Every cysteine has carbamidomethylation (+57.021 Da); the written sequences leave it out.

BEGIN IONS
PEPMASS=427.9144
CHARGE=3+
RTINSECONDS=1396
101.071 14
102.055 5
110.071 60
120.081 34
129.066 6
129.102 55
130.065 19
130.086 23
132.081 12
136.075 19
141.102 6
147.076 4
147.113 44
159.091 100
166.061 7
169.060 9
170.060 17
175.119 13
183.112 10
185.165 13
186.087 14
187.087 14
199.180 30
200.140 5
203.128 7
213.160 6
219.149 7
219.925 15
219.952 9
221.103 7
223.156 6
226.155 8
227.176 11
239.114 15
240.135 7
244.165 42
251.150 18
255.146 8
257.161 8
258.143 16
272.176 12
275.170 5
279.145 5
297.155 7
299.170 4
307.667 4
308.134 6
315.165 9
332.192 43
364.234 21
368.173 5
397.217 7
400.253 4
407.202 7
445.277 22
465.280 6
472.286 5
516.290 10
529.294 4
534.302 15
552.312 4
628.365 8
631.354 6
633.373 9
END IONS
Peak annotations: [(147.113, "y1 +K"), (275.170, "y2 +Q"), (332.192, "y3 +G"), (445.277, "y4 +I"), (631.354, "y5 +W"), (227.176, "b2 +II"), (364.234, "b3 +H"), (465.280, "b4 +T"), (552.312, "b5 +S"), (129.102, "y1-H2O"), (130.086, "y1-NH3"), (257.161, "y2-H2O"), (258.143, "y2-NH3"), (315.165, "y3-NH3"), (307.667, "y5-NH3(2+)"), (534.302, "b5-H2O"), (633.373, "b6-H2O"), (199.180, "a2"), (186.087, "internal GQ"), (221.103, "internal HT-H2O"), (223.156, "internal IH-CO"), (239.114, "internal HT"), (251.150, "internal IH"), (299.170, "internal IGQ"), (101.071, "imm Q"), (110.071, "imm H"), (159.091, "imm W")]
Interpretation: IIHTSVWIGQK
Conf.: very high
Modifications: none
Elemental formula: C60H96N16O15
Matched intensity: 60%
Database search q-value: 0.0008
Order not fixed by the main ion series: none

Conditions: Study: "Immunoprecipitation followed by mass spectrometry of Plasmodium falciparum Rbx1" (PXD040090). The sample was taken from Plasmodium falciparum 3D7. Parasite lysates (NP-40) immunoprecipitated with Myc-Trap beads; eluates stacked on SDS-PAGE, in-gel trypsin digestion; LC-MS/MS on Q Exactive HF with HCD fragmentation. The sample: genotype: episomal PfRbx1-myc expression; treatment: Myc-Trap immunoprecipitation; extract: anti-Myc immunoprecipitate eluate. The protein sample was treated with trypsin for digestion. Fragment spectra were generated by HCD and measured on Q Exactive HF.